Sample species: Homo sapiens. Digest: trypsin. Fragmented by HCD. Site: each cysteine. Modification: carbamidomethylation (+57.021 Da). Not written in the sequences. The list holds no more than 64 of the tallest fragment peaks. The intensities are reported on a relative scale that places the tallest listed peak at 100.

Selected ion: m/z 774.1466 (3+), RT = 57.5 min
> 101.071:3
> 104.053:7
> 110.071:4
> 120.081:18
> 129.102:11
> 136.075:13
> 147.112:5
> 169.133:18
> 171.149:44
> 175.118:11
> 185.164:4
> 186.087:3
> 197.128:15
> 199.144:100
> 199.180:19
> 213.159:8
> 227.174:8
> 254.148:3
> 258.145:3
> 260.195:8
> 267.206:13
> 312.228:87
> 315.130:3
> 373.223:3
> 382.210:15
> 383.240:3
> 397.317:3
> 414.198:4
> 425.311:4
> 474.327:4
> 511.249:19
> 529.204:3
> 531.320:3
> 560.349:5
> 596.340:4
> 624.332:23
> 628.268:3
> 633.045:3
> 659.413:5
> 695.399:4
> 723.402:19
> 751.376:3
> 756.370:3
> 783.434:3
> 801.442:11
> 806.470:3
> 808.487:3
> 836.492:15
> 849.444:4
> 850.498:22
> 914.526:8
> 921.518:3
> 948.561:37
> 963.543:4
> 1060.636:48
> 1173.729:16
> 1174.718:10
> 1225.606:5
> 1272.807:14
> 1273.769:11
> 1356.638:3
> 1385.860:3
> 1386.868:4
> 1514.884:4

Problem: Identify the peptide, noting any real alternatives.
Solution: VVLIPVGQEIVIPFKVDTILK
Confidence: very strong

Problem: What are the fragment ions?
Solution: 147.11 = y1; 260.20 = y2; 474.33 = y4; 1060.64 = y9; 1173.73 = y10; 1385.86 = y12; 850.50 = y15++; 948.56 = y17++; 199.14 = b2; 312.23 = b3; 425.31 = b4; 129.10 = y1-H2O; 808.49 = b15-NH3++; 171.15 = a2; 397.32 = a4; 169.13 = internal PV-CO; 185.16 = internal VL-CO; 186.09 = internal GQ; 197.13 = internal PV; 199.18 = internal LI-CO; 213.16 = internal VL; 227.17 = internal LI; 254.15 = internal PVG; 315.13 = internal GQE; 373.22 = internal PFK; 382.21 = internal PVGQ; 414.20 = internal VGQE; 511.25 = internal PVGQE; 624.33 = internal PVGQEI; 101.07 = immonium Q; 120.08 = immonium F; 1386.87 = y12 isotope

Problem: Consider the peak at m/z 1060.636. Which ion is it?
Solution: The ion y9 accounts for m/z 1060.636: the last 9 residues (PFKVDTILK), charge 1+.

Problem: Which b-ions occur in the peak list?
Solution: b2, b3 and b4.